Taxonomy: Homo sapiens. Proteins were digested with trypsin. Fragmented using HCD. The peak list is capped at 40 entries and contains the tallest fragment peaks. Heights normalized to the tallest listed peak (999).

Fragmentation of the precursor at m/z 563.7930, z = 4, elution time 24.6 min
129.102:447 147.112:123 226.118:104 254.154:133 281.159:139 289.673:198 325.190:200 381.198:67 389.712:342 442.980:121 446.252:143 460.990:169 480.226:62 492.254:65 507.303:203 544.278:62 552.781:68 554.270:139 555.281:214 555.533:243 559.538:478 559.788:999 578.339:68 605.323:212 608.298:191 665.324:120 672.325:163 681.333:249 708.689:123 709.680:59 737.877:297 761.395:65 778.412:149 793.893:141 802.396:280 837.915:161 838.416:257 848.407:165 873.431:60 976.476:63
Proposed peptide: KLQHAAELEQKQNESENKK
Certainty: 99%
Modified residues: none
Formula: C94H158N30O34
Monoisotopic mass: 2251.1557 Da
Share of listed intensity explained: 84%
Protein: Inositol 1,4,5-trisphosphate-gated calcium channel ITPR2 (ITPR2, Q14571)
Protein positions: 91-109
Protein's organism: Homo sapiens
Peak annotations: 147.11 (y1), 605.32 (y5), 848.41 (y7), 976.48 (y8), 552.78 (y9++), 681.33 (y11++), 737.88 (y12++), 492.25 (y12+++), 802.40 (y13++), 837.92 (y14++), 873.43 (y15++), 708.69 (y18+++), 507.30 (b4), 254.15 (b4++), 578.34 (b5), 289.67 (b5++), 325.19 (b6++), 778.41 (b7), 389.71 (b7++), 446.25 (b8++), 129.10 (y1-H2O), 480.23 (y8-NH3++), 544.28 (y9-NH3++), 608.30 (y10-NH3++), 672.33 (y11-H2O++), 793.89 (y13-NH3++), 281.16 (b5-NH3++), 761.40 (b7-NH3), 381.20 (b7-NH3++), 559.54 (prec-NH3++++), 559.79 (prec-NH3++++ 13C), 838.42 (y14++ 13C)